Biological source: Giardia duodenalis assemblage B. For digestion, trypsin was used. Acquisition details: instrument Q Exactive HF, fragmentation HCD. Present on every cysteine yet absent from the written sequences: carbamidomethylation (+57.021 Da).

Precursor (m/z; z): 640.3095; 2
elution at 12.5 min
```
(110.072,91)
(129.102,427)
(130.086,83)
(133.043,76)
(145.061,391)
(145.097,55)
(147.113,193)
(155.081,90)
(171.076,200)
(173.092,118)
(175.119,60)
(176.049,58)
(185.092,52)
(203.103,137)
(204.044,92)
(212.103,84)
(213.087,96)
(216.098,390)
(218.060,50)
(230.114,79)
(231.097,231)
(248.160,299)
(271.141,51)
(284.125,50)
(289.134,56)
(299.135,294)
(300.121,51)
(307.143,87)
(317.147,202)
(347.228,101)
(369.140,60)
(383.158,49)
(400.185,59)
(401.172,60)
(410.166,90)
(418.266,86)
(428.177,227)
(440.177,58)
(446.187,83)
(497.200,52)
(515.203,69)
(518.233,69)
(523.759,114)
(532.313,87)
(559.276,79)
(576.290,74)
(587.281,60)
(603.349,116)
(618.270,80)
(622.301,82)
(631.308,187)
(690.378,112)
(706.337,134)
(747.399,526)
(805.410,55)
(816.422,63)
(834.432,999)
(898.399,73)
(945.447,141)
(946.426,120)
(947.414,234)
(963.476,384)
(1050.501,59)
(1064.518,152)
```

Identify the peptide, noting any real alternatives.
1. SGATESGSANAVTK: 99%

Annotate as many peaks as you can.
129.102	y(1)-18
130.086	y(1)-17
145.061	b(2)
145.097	internal AT-28
147.113	y(1)
155.081	internal AT-18
173.092	internal AT
203.103	internal TE-28
212.103	internal GAT-18
213.087	internal TE-18
216.098	b(3)
230.114	internal GAT
231.097	internal TE
248.160	y(2)
299.135	b(4)-18
317.147	b(4)
347.228	y(3)
418.266	y(4)
428.177	b(5)-18
446.187	b(5)
523.759	y(11)-18^2
532.313	y(5)
559.276	y(12)-18^2
603.349	y(6)
631.308	precursor-18^2
690.378	y(7)
747.399	y(8)
816.422	y(9)-18
834.432	y(9)
963.476	y(10)
1064.518	y(11)

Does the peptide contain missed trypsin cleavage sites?
None were missed.